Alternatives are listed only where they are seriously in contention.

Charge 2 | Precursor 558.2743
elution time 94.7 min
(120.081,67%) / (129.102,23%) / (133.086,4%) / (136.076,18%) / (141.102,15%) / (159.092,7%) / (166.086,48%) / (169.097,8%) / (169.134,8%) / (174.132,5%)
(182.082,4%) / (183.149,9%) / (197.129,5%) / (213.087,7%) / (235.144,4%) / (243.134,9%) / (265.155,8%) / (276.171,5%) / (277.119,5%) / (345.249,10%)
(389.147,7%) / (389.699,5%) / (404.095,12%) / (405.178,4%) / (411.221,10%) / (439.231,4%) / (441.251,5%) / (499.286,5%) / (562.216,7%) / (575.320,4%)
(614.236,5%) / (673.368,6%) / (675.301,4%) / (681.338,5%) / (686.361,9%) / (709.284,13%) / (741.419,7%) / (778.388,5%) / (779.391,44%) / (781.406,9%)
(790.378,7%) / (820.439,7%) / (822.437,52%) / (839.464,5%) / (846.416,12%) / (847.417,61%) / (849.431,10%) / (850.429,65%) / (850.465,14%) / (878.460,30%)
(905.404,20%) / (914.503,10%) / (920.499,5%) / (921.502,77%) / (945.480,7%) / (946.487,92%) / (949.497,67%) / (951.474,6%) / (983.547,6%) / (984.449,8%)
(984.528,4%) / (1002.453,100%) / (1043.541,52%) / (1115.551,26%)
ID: LPDGYEFKF
Match confidence: 0.99
Elemental formula: C55H74N10O15; Theoretical neutral mass: 1114.5335 Da; Precursor error: +0.5 ppm; Backbone bonds with an ion: 5 of 8; Protein: Galectin-1 (LGALS1, P09382); Residues: 101-109; Measured neutral mass: 1114.534 Da; Order not fixed by the main ion series: G4-E6, F7-K8
Fragment assignments: F immonium at 120.081 | Y immonium at 136.076 | y_1 at 166.086 | a_2 at 183.149 | y_2-H2O at 276.171 | y_3 at 441.251 | internal PDGYE at 562.216 | b_6 at 675.301 | internal PDGYEF at 709.284 | y_6 at 790.378 | y_7 at 905.404 | y_8-H2O at 984.449 | y_8 at 1002.453
Probably co-isolated: APVFRDYVF [z=2] - b_2 at 169.097 | y_2 at 265.155 | b_6 at 686.361 | y_6 at 846.416 | b_7 at 849.431 | y_7 at 945.480

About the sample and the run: Taxon: Homo sapiens. Recorded for this sample: material: primary tumor tissue (large intestine); clinical group: colorectal adenocarcinoma; extract: HLA class I peptides (W6/32 immunoprecipitation). Note that the peptides were measured with no protease digestion. The mass spectrometer was Orbitrap Ascend.